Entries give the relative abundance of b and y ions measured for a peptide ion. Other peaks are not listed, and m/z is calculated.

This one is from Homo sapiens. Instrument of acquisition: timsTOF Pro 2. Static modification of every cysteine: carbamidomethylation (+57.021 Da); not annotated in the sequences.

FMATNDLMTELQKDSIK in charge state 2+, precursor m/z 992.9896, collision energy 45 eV
279.116 594 b2
347.229 405 y3
350.153 324 b3
462.256 283 y4
565.244 135 b5
924.395 149 b8
960.536 756 y8
1192.624 999 y10
1420.735 338 y12
1534.778 607 y13

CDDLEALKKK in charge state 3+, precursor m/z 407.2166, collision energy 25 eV
391.092 289 b3
403.303 313 y3
516.387 999 y4
537.268 650 b9^2
587.424 132 y5
633.218 541 b5
716.466 156 y6
829.551 361 y7

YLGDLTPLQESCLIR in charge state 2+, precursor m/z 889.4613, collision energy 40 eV
277.155 206 b2
334.176 444 b3
449.203 349 b4
561.318 166 y4
562.287 602 b5
648.350 111 y5
663.335 270 b6
777.392 611 y6
905.451 357 y7
1018.535 468 y8
1115.588 999 y9
1216.635 198 y10
1217.605 293 b11
1329.719 166 y11

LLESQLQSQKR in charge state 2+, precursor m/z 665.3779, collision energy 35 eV
356.218 447 b3
431.272 407 y3
443.250 181 b4
518.305 367 y4
571.309 171 b5
646.363 999 y5
684.393 336 b6
759.447 341 y6
887.506 522 y7
974.538 266 y8
1027.542 171 b9
1103.580 447 y9

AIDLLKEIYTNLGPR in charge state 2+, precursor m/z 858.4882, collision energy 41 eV
300.155 462 b3
413.239 813 b4
442.277 418 y4
526.324 492 b5
556.320 462 y5
654.419 149 b6
657.368 104 y6
783.461 999 b7
820.431 388 y7
896.545 209 b8
933.515 320 y8
1059.609 75 b9
1062.558 388 y9
1190.653 447 y10
1303.737 313 y11
1531.848 75 y13

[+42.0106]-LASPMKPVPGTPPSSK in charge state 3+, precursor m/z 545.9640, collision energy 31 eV
258.145 999 y5^2
321.177 858 y3
418.230 743 y4
435.240 807 y9^2
658.358 295 b13^2
673.352 653 y7
705.376 461 y14^2
745.390 384 b15^2
963.533 269 b9

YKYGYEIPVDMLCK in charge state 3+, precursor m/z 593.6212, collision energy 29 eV
307.143 533 y2
383.185 449 y6^2
420.228 838 y3
431.712 643 y7^2
512.250 483 b4
551.268 474 y4
666.295 381 y5
675.314 271 b5
765.363 432 y6
804.356 999 b6
862.416 491 y7
917.440 85 b7

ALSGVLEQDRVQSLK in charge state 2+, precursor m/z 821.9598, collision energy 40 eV
260.197 608 y2
347.229 811 y3
428.250 622 b5
541.334 348 b6
670.377 463 b7
730.457 695 y6
845.484 927 y7
913.463 145 b9
973.543 145 y8
1069.564 319 b10
1102.585 391 y9
1168.632 695 b11
1215.669 927 y10
1314.738 449 y11
1371.759 999 y12
1383.723 898 b13
1458.791 159 y13

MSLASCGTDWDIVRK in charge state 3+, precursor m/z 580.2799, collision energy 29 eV
315.700 475 y5^2
402.282 134 y3
515.366 609 y4
545.288 999 y9^2
625.303 244 y10^2
630.393 792 y5
704.338 317 y12^2
804.396 755 y14^2
816.473 207 y6
1032.547 402 y8
1089.569 256 y9
1336.631 134 y11